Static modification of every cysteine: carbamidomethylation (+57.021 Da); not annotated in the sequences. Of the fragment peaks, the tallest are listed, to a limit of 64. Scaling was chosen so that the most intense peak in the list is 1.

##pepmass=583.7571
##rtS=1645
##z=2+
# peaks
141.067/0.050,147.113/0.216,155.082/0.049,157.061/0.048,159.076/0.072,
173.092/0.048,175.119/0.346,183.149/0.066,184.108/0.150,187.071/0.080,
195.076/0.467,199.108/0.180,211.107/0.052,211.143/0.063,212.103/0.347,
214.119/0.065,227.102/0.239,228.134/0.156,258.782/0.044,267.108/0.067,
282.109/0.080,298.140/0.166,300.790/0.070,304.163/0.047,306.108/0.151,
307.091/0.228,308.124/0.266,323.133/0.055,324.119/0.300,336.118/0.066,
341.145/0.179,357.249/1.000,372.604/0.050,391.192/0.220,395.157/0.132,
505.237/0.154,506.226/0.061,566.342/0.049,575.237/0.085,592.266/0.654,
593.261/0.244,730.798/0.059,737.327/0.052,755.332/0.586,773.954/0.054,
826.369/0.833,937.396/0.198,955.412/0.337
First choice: NPEAYSNSER (0.99)
PTMs: none
Explained intensity: 61%
Cleavages seen: 8 of 9
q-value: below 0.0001
Organism: Rattus norvegicus
Neutral mass: 1165.500 Da
Peaks accounted for: 175.12 (y1); 184.11 (a2); 195.08 (b2-17); 199.11 (int(PE-28)); 212.10 (b2); 227.10 (int(PE)); 298.14 (int(PEA)); 304.16 (y2); 323.13 (b3-18); 324.12 (b3-17); 341.15 (b3); 391.19 (y3); 395.16 (b4-17); 505.24 (y4); 592.27 (y5); 737.33 (y6-18); 755.33 (y6); 826.37 (y7); 937.40 (y8-18); 955.41 (y8)

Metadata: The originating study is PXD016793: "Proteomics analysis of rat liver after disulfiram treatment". The specimen is from Rattus norvegicus. Experimental condition: strain: Sprague-Dawley; material: liver; treatment: none (standard diet alone); dose: 0 mg/kg body weight; medium: standard diet; time: 12 weeks. Digested with trypsin. The peptide ions were fragmented by HCD; the mass spectrometer was Q Exactive.